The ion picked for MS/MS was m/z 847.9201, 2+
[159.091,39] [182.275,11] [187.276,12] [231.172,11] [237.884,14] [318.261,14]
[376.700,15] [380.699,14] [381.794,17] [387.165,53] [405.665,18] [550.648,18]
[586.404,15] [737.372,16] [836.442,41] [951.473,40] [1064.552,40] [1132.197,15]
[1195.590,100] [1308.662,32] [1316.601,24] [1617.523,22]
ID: AEWLMLDVFQWTR - 0.99
Elemental formula: C80H115N19O20S
Calculated monoisotopic mass: 1693.8286 Da
Intensity explained: 57%
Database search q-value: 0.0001
Identified fragments:
737.372: y5
836.442: y6
951.473: y7
1064.552: y8
1195.590: y9
387.165: b3
159.091: imm(W)

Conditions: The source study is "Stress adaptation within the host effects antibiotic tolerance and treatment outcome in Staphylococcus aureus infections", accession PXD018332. Species: Staphylococcus aureus. Conditions of this sample: extract: insoluble protein fraction, trypsin digest. Digest: trypsin. The peptides were measured on Q Exactive.